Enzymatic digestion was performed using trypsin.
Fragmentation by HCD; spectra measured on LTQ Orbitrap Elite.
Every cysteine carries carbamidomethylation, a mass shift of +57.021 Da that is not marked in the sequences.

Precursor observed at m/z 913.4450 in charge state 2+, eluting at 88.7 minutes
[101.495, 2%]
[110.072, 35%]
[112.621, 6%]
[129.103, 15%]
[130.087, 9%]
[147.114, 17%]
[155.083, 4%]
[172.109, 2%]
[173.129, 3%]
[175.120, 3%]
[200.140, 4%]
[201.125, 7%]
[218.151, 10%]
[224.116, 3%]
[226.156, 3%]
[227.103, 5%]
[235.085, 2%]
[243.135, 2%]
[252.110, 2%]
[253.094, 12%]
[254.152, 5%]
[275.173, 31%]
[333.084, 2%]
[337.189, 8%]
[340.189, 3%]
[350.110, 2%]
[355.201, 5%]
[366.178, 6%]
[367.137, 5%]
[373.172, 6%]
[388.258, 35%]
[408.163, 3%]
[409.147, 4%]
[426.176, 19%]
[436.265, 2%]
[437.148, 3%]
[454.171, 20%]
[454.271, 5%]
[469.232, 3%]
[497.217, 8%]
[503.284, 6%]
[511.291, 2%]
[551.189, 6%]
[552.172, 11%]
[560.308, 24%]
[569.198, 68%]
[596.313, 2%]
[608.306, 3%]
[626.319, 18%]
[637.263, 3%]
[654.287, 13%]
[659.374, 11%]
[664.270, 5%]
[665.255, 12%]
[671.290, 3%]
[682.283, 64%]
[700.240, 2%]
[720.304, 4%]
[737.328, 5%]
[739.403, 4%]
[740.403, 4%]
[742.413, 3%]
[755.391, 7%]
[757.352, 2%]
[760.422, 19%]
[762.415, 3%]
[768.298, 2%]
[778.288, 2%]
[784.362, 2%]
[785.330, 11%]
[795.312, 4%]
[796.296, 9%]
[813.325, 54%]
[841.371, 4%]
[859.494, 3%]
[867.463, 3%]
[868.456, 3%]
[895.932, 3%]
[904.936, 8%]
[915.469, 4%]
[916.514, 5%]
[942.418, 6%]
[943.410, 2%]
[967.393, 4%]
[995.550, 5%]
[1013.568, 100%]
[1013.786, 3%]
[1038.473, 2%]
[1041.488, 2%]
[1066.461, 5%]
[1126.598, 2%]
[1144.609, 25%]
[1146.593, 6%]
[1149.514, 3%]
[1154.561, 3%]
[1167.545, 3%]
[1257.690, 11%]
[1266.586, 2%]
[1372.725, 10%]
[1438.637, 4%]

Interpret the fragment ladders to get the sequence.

With a charge of 2+, the precursor at m/z 913.4450 amounts to 1824.875 Da as a neutral molecule.

Reading the y ions from the C-terminus, with water plus a proton (19.018) as the start:
y1 147.114: +128.096 = K
y2 218.151: +71.037 = A
y3 275.173: +57.022 = G
y4 388.258: +113.085 = L/I
y5 503.284: +115.026 = D
y6 560.308: +57.024 = G
y7 659.374: +99.066 = V
y8 760.422: +101.048 = T
y9 859.494: +99.072 = V
y10 916.514: +57.020 = G
y11 1013.568: +97.054 = P
y12 1144.609: +131.041 = M
y13 1257.690: +113.081 = L/I
y14 1372.725: +115.035 = D
From the end of the y ladder to the whole peptide (MH+): 453.16 = a gap, left open

b fragments, read from the N-terminus, starting with one proton (1.007):
b? 454.171: +453.164 = a gap, left open
b? 569.198: +115.027 = D
b? 682.283: +113.085 = L/I
b? 813.325: +131.042 = M
b? 967.393: +154.068 = a gap that may be G + P (this step gives no order)
b? 1066.461: +99.068 = V
b? 1266.586: +200.125 = a gap that may be L/I + S, or T + V (this step gives no order)
b? 1438.637: +172.051 = a gap that may be D + G (this step gives no order)

These singly charged ions give only part of the sequence: (453.164 Da)DLMPGVTVGDLGAK. Read L as L or I.

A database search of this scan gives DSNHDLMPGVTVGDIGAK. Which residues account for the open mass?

The gap of 453.164 is DSNH, calculated 453.161.
Whole peptide: calculated 1824.868 Da, measured 1824.875.

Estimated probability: 0.99
Matched peaks:
mz,ion
1013.568,y(11)
569.198,b(5)
682.283,b(6)
813.325,b(7)
388.258,y(4)
110.072,H immonium
275.173,y(3)
1144.609,y(12)
560.308,y(6)
454.171,b(4)
760.422,y(8)
426.176,a(4)
147.114,y(1)
129.103,y(1)-H2O
654.287,a(6)
253.094,internal HD
665.255,b(6)-NH3
552.172,b(5)-NH3
785.330,a(7)
1257.690,y(13)
659.374,y(7)
1372.725,y(14)
218.151,y(2)
130.087,y(1)-NH3
796.296,b(7)-NH3
497.217,internal HDLM
904.936,parent-NH3^2+
201.125,y(2)-NH3
755.391,y(15)^2+
366.178,internal HDL
373.172,internal TVGD
503.284,y(5)
551.189,b(5)-H2O
367.137,internal NHD
664.270,b(6)-H2O
254.152,internal PGV
916.514,y(10)
995.550,y(11)-H2O
454.271,internal PGVTV
1066.461,b(10)
355.201,internal PGVT
795.312,b(7)-H2O
200.140,y(2)-H2O
1438.637,b(14)
155.083,internal PG
967.393,b(9)
1149.514,b(11)-H2O
224.116,internal NH-CO
437.148,b(4)-NH3
742.413,y(8)-H2O
859.494,y(9)
1126.598,y(12)-H2O
1266.586,b(12)
252.110,internal NH
511.291,internal PGVTVG
1038.473,a(10)